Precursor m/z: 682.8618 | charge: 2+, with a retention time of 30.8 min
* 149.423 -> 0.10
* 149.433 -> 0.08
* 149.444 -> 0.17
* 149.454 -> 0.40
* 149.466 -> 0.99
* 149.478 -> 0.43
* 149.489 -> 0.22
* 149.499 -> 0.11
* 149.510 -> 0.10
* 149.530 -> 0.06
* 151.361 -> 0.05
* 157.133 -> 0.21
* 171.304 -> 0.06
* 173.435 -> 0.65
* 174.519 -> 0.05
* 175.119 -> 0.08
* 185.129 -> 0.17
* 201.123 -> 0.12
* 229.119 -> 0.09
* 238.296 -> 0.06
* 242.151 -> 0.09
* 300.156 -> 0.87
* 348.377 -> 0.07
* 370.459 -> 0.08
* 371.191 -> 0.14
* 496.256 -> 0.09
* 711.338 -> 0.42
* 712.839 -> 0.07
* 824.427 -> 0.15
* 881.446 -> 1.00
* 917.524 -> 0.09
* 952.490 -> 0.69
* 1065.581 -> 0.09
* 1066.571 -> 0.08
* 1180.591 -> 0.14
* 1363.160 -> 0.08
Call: ALDLAGLSQYSAR (very high)
Precursor mass error: -0.4 ppm
Backbone bonds with an ion: 8 of 12
Source protein: Phage tyrosine recombinase (CD630_13330, Q18BK0)
Position in protein: 229-241
Organism: Clostridioides difficile
Annotated peaks:
ion	m/z
y1+	175.119
y4+	496.256
y6+	711.338
y7+	824.427
y8+	881.446
y9+	952.490
y10+	1065.581
y11+	1180.591
b2+	185.129
b3+	300.156
a2+	157.133
int. LS	201.123
int. LD	229.119
int. LAG	242.151

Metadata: The material is from Clostridioides difficile 630. Conditions of this sample: strain: 630; material: cell lysate; extract: RNA-bait pull-down eluate (streptavidin beads). Cleavage enzyme: trypsin. Mass spectrometer Orbitrap Fusion, fragmentation HCD.